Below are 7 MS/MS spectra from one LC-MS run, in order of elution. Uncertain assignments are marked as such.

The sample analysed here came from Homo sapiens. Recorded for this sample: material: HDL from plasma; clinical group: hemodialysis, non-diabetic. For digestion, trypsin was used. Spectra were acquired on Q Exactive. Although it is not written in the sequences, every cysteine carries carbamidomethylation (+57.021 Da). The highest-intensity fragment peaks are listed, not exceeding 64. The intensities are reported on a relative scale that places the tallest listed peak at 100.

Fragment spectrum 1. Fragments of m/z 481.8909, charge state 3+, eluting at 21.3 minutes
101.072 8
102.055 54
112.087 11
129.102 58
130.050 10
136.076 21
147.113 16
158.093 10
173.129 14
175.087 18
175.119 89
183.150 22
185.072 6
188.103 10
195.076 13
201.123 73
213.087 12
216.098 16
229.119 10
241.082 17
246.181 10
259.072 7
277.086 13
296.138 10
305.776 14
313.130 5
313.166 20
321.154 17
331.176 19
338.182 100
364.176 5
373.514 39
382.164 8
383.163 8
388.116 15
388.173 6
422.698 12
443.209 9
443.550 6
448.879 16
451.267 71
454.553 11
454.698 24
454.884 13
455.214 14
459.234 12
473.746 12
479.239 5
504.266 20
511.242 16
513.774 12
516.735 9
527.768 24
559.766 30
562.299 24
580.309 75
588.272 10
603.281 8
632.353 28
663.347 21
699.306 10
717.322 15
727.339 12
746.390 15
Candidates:
* KW[Oxidation]QEEM[Oxidation]ELYR [more likely than not, 75%]
* another sequence or form [less likely, 25%]
Assigned peaks: 101.072 Imm-Q; 102.055 Imm-E; 112.087 Imm-R-NH3; 136.076 Imm-Y; 158.093 y1-NH3+; 175.119 y1+; 313.166 b2-H2O+; 321.154 y2-NH3+; 331.176 b2+; 338.182 y2+; 364.176 y5++; 451.267 y3+; 459.234 b3+; 562.299 y4-H2O+; 580.309 y4+; 588.272 b4+; 663.347 y5-CH4SO+; 699.306 b5-H2O+; 717.322 b5+; 727.339 y5+

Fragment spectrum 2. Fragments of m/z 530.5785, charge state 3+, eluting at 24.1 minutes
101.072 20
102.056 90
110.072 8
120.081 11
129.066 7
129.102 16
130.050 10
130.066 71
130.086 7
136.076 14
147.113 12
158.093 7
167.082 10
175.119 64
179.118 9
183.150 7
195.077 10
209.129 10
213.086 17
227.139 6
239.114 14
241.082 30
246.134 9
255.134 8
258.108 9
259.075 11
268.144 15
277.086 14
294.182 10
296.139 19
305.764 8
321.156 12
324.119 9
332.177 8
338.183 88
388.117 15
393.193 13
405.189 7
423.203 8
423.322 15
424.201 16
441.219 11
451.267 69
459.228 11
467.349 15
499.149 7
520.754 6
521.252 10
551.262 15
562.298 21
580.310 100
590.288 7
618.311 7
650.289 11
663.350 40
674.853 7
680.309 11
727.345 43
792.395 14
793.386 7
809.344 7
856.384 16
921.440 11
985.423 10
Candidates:
* K[Hex]WQEEM[Oxidation]ELYR [highly likely, 90%]
Assigned peaks: 101.072 Imm-Q; 102.056 Imm-E; 136.076 Imm-Y; 158.093 y1-NH3+; 175.119 y1+; 321.156 y2-NH3+; 338.183 y2+; 451.267 y3+; 459.228 b2-H2O+; 562.298 y4-H2O+; 580.310 y4+; 650.289 y9++; 663.350 y5-CH4SO+; 727.345 y5+; 792.395 y6-CH4SO+; 856.384 y6+; 985.423 y7+

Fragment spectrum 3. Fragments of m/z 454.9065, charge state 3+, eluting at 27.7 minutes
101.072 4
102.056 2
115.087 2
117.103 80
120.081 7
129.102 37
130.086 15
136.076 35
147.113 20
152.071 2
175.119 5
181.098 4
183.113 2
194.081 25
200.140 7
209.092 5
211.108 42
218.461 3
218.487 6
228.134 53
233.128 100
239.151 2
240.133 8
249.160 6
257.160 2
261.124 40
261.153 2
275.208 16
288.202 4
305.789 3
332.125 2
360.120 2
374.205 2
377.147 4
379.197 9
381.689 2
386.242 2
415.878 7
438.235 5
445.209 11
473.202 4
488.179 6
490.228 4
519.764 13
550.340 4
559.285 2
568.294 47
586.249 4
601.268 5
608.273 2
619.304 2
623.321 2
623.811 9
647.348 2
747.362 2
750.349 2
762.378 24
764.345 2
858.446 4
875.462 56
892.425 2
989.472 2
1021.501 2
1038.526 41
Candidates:
* VQPYLDD[Dehydrated]FQKK [more likely than not, 65%]
* VQPYLD[Dehydrated]DFQKK [less likely, 25%]
Assigned peaks (top candidate): 101.072 Imm-Q; 120.081 Imm-F; 129.102 y1-H2O+; 130.086 y1-NH3+; 136.076 Imm-Y; 147.113 y1+; 200.140 a2+; 211.108 b2-NH3+; 228.134 b2+; 233.128 int(PY-CO); 257.160 int(QK); 261.124 int(PY); 275.208 y2+; 360.120 int(DD[Dehydrated]F); 374.205 int(PYL); 379.197 y9+++; 381.689 y6++; 386.242 y3-NH3+; 438.235 y7++; 473.202 int(LDD[Dehydrated]F); 488.179 int(DD[Dehydrated]FQ); 519.764 y8++; 550.340 y4+; 559.285 y9-H2O++; 568.294 y9++; 586.249 int(PYLDD[Dehydrated]); 623.321 y10-H2O++; 623.811 y10-NH3++; 647.348 y5+; 762.378 y6+; 875.462 y7+; 1021.501 y8-NH3+; 1038.526 y8+

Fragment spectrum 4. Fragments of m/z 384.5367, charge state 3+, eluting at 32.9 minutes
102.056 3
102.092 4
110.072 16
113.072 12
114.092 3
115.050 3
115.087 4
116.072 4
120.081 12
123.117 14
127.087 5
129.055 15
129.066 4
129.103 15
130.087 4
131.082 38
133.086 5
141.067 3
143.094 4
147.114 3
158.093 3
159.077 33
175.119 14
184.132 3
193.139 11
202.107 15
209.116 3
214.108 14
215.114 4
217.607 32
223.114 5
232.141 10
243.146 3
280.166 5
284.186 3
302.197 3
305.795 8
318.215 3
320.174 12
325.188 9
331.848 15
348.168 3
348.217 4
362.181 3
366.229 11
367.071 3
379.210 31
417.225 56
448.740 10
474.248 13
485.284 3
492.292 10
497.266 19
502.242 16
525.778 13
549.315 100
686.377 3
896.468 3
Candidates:
* TGPN[Ammonia-loss]LHGLFGR [more likely than not, 75%]
* another sequence or form [less likely, 25%]
Assigned peaks: 110.072 Imm-H; 120.081 Imm-F; 131.082 a2+; 141.067 b2-H2O+; 158.093 y1-NH3+; 159.077 b2+; 175.119 y1+; 215.114 y2-NH3+; 232.141 y2+; 331.848 y9+++; 348.168 int(N[Ammonia-loss]LH); 362.181 y3-NH3+; 379.210 y3+; 448.740 y8++; 492.292 y4+; 497.266 y9++; 502.242 int(PN[Ammonia-loss]LHG); 525.778 y10++; 549.315 y5+; 686.377 y6+; 896.468 y8+

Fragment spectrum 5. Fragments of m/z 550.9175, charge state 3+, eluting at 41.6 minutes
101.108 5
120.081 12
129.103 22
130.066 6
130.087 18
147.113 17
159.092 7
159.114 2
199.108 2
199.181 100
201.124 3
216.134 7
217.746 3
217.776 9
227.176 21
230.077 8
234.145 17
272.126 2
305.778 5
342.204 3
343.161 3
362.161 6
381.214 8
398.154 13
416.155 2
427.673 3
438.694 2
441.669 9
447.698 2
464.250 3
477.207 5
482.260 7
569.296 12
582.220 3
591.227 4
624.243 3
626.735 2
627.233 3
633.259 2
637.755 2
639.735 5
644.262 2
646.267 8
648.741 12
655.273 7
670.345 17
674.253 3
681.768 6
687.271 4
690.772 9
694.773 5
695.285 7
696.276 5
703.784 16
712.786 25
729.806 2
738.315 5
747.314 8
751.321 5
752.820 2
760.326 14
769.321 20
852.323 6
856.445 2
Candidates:
* LLDNWDSVTSTFSK with a potassium ion in place of a proton (+37.956 Da); the site is not settled [highly likely, 90%]
Assigned peaks: 101.108 Imm-K; 120.081 Imm-F; 129.103 y1-H2O+; 130.087 y1-NH3+; 147.113 y1+; 159.092 Imm-W; 199.181 a2+; 201.124 int(VT); 216.134 y2-H2O+; 227.176 b2+; 230.077 int(DN); 234.145 y2+; 342.204 b3+; 343.161 int(LDN); 381.214 y3+; 416.155 int(DNW); 464.250 y4-H2O+; 482.260 y4+; 569.296 y5+; 646.267 y11-H2O++; 655.273 y11++; 670.345 y6+; 703.784 y12-H2O++; 712.786 y12++; 760.326 y13-H2O++; 769.321 y13++; 856.445 y8+

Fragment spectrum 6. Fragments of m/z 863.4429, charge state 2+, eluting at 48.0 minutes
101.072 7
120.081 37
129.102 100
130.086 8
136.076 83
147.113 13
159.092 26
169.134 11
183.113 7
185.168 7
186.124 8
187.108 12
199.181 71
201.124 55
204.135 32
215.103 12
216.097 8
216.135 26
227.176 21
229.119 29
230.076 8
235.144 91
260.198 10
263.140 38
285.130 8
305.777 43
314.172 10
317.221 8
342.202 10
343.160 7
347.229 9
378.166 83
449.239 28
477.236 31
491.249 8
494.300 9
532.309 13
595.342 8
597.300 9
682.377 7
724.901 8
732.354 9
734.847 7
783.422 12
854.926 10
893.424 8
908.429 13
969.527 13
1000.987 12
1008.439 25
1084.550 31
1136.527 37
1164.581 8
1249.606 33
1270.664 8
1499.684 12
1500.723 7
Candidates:
* LLDNWDSVTSTFSKL [almost certain, 98%]
Assigned peaks: 120.081 Imm-F; 159.092 Imm-W; 199.181 a2+; 227.176 b2+; 260.198 y2+; 342.202 b3+; 343.160 int(LDN); 347.229 y3+; 494.300 y4+; 595.342 y5+; 682.377 y6+; 783.422 y7+; 854.926 prec-NH3++; 969.527 y9+; 1084.550 y10+; 1499.684 y13+

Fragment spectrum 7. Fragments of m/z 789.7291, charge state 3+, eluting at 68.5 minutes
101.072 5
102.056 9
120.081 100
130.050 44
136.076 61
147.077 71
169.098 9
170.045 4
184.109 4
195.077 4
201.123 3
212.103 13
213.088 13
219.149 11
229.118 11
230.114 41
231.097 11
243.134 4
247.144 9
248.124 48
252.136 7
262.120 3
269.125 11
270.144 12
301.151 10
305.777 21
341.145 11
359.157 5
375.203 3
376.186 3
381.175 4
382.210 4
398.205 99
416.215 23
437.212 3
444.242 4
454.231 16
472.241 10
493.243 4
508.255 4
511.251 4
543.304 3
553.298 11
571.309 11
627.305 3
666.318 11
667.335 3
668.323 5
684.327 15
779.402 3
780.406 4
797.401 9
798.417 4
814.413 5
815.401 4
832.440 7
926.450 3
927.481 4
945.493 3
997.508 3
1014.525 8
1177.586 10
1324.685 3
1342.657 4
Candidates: no peptide assigned